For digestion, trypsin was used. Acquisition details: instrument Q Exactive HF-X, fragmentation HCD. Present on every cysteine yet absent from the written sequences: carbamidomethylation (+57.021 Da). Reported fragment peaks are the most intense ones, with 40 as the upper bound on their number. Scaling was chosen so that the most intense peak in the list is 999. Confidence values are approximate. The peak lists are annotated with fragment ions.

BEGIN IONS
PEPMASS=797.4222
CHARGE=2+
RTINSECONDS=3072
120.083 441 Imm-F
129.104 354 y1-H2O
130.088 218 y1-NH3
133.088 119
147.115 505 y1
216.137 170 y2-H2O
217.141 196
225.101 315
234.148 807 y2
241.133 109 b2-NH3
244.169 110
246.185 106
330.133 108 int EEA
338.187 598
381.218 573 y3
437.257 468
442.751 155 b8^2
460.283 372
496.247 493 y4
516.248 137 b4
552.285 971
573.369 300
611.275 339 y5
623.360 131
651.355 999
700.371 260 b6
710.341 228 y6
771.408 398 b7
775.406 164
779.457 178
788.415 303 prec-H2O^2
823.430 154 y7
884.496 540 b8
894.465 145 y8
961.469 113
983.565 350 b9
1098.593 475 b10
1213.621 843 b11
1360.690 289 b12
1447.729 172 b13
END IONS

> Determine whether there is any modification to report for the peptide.
Nope.

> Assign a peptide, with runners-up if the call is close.
TREEALALVDDFSK - 99%

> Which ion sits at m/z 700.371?
m/z 700.371 is b6: the first 6 residues (TREEAL), charge 1+.